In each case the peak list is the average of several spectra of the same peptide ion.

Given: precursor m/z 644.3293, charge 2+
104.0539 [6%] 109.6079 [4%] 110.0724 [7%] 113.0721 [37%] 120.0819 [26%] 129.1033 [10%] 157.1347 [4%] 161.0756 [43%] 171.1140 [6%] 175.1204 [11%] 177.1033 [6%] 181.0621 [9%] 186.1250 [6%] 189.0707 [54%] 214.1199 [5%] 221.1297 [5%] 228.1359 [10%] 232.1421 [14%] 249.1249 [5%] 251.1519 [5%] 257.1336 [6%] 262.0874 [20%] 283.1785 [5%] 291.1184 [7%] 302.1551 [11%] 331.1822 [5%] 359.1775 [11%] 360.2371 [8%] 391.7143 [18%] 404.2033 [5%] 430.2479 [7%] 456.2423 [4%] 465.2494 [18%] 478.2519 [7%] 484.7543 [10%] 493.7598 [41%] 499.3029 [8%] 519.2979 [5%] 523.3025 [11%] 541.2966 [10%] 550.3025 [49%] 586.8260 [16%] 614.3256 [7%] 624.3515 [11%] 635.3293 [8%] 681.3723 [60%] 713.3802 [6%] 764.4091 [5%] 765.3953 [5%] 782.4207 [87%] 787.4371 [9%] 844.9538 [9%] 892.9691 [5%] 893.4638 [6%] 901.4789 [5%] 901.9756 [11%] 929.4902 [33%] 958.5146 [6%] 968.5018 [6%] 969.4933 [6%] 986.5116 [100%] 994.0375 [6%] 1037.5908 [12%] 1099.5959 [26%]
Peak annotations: 104.05 M immonium, 120.08 F immonium, 161.08 a2, 171.11 internal LG, 175.12 y1, 186.13 internal KG, 189.07 b2, 221.13 internal FT-CO, 232.14 y2, 249.12 internal FT, 302.16 b3, 331.18 a4, 359.18 b4, 360.24 y3, 391.71 y7^2, 456.24 y8-H2O^2, 465.25 y8^2, 484.75 y9-H2O^2, 493.76 y9^2, 523.30 y4, 541.30 y10-H2O^2, 550.30 y10^2, 624.35 y5, 635.33 precursor-H2O^2, 681.37 y6, 764.41 y7-H2O, 765.40 y7-NH3, 782.42 y7, 929.49 y8, 968.50 y9-H2O, 969.49 y9-NH3, 986.51 y9, 1099.60 y10
Peptide: GMLGFTGTYKGR, probability 0.99
Explained intensity: 73%
Cleavages seen: 10 of 11
From protein: Purine nucleoside phosphorylase DeoD-type (deoD, P0ABP8)
Residues: 45-56
Taxon: Escherichia coli

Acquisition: Organism of origin: Escherichia coli. Fragmentation | HCD.